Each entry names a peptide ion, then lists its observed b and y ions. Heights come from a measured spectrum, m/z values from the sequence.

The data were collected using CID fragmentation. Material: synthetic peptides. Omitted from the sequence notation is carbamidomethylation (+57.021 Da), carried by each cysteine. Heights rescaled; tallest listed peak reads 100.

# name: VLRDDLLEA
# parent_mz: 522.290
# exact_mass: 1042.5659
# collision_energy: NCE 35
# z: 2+
[213.160, 1] <b2>
[219.098, 7] <y2>
[332.182, 3] <y3>
[369.261, 2] <b3>
[413.245, 6] <b7++>
[416.214, 1] <y7++>
[445.266, 1] <y4>
[477.766, 100] <b8++>
[484.288, 1] <b4>
[560.293, 1] <y5>
[599.315, 1] <b5>
[675.320, 1] <y6>
[712.399, 8] <b6>
[825.483, 45] <b7>
[831.421, 2] <y7>
[944.505, 1] <y8>
[954.525, 2] <b8>

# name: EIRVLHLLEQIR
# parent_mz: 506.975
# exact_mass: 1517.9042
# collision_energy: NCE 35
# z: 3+
[144.605, 1] <y2++>
[175.119, 3] <y1>
[200.121, 1] <b3++>
[243.134, 1] <b2>
[273.156, 1] <y4++>
[288.203, 3] <y2>
[306.197, 1] <b5++>
[329.698, 2] <y5++>
[374.727, 67] <b6++>
[386.240, 12] <y6++>
[399.235, 2] <b3>
[416.262, 14] <y3>
[431.269, 68] <b7++>
[454.769, 9] <y7++>
[487.811, 31] <b8++>
[498.303, 5] <b4>
[511.311, 1] <y8++>
[545.304, 60] <y4>
[552.332, 6] <b9++>
[560.846, 3] <y9++>
[611.388, 21] <b5>
[616.362, 5] <b10++>
[638.896, 6] <y10++>
[658.388, 100] <y5>
[672.904, 4] <b11++>
[695.438, 1] <y11++>
[748.446, 36] <b6>
[771.472, 43] <y6>
[861.531, 2] <b7>
[908.531, 1] <y7>
[974.615, 1] <b8>
[1021.615, 1] <y8>
[1103.657, 1] <b9>
[1231.716, 1] <b10>

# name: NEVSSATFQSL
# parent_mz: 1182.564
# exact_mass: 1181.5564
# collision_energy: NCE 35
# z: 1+
[343.161, 4] <b3>
[347.193, 2] <y3>
[430.193, 5] <b4>
[494.261, 8] <y4>
[517.225, 6] <b5>
[588.262, 10] <b6>
[595.309, 17] <y5>
[666.346, 12] <y6>
[689.310, 29] <b7>
[753.378, 18] <y7>
[836.378, 46] <b8>
[840.410, 38] <y8>
[939.478, 24] <y9>
[964.437, 87] <b9>
[1051.469, 100] <b10>
[1068.521, 4] <y10>

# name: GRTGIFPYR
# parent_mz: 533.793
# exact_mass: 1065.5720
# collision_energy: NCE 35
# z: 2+
[175.119, 34] <y1>
[214.130, 15] <b2>
[243.145, 3] <b5++>
[315.178, 5] <b3>
[316.679, 2] <b6++>
[338.182, 5] <y2>
[348.197, 1] <y5++>
[365.206, 13] <b7++>
[372.199, 3] <b4>
[427.232, 1] <y7++>
[435.235, 50] <y3>
[446.737, 3] <b8++>
[485.283, 24] <b5>
[505.283, 64] <y8++>
[582.303, 62] <y4>
[632.352, 100] <b6>
[695.388, 14] <y5>
[729.404, 3] <b7>
[752.409, 44] <y6>
[853.457, 83] <y7>
[892.468, 73] <b8>
[1009.558, 1] <y8>

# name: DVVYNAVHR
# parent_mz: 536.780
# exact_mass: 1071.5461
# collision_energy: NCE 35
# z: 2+
[175.119, 9] <y1>
[215.103, 35] <b2>
[298.667, 1] <y5++>
[312.178, 18] <y2>
[314.171, 22] <b3>
[380.198, 18] <y6++>
[411.246, 17] <y3>
[429.733, 100] <y7++>
[477.234, 5] <b4>
[479.267, 11] <y8++>
[482.283, 19] <y4>
[591.277, 1] <b5>
[596.326, 47] <y5>
[662.314, 8] <b6>
[759.390, 79] <y6>
[761.383, 4] <b7>
[858.458, 29] <y7>
[898.442, 11] <b8>

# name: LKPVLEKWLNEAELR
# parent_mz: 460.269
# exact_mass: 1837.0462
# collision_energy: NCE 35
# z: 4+
[144.605, 1] <y2++>
[170.123, 1] <b3++>
[175.119, 5] <y1>
[209.126, 2] <y3++>
[219.657, 1] <b4++>
[242.186, 5] <b2>
[244.645, 8] <y4++>
[270.181, 1] <b7+++>
[276.199, 9] <b5++>
[288.203, 33] <y2>
[309.166, 1] <y5++>
[332.208, 1] <b8+++>
[339.239, 1] <b3>
[340.721, 7] <b6++>
[366.188, 2] <y6++>
[404.768, 2] <b7++>
[407.917, 18] <b10+++>
[417.246, 100] <y3>
[422.730, 1] <y7++>
[438.307, 4] <b4>
[450.931, 55] <b11+++>
[467.589, 1] <y11+++>
[474.610, 15] <b12+++>
[488.283, 42] <y4>
[497.808, 2] <b8++>
[515.769, 1] <y8++>
[517.624, 5] <b13+++>
[532.963, 9] <y13+++>
[551.392, 3] <b5>
[554.350, 14] <b9++>
[555.319, 5] <b14+++>
[579.817, 5] <y9++>
[611.371, 30] <b10++>
[617.325, 13] <y5>
[644.338, 12] <y10++>
[675.893, 76] <b11++>
[680.434, 3] <b6>
[700.880, 1] <y11++>
[711.411, 6] <b12++>
[731.368, 1] <y6>
[750.414, 1] <y12++>
[775.932, 2] <b13++>
[808.529, 2] <b7>
[844.452, 1] <y7>
[994.608, 1] <b8>
[1221.735, 1] <b10>

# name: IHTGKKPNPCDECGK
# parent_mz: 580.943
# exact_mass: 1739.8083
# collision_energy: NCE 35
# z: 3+
[204.134, 1] <y2>
[205.113, 1] <b4++>
[251.150, 27] <b2>
[269.161, 1] <b5++>
[304.621, 1] <y5++>
[333.208, 1] <b6++>
[352.198, 3] <b3>
[364.165, 5] <y3>
[381.735, 1] <b7++>
[433.163, 6] <y7++>
[438.756, 1] <b8++>
[487.283, 1] <b9++>
[490.184, 1] <y8++>
[493.208, 11] <y4>
[537.314, 26] <b5>
[538.710, 6] <y9++>
[567.298, 6] <b10++>
[602.758, 4] <y10++>
[608.234, 3] <y5>
[624.811, 6] <b11++>
[665.409, 2] <b6>
[666.805, 4] <y11++>
[689.333, 4] <b12++>
[695.316, 23] <y12++>
[745.840, 100] <y13++>
[762.462, 2] <b7>
[768.265, 1] <y6>
[814.369, 1] <y14++>
[865.318, 6] <y7>
[876.505, 1] <b8>
[979.361, 1] <y8>
[1076.414, 4] <y9>
[1204.509, 1] <y10>
[1332.604, 1] <y11>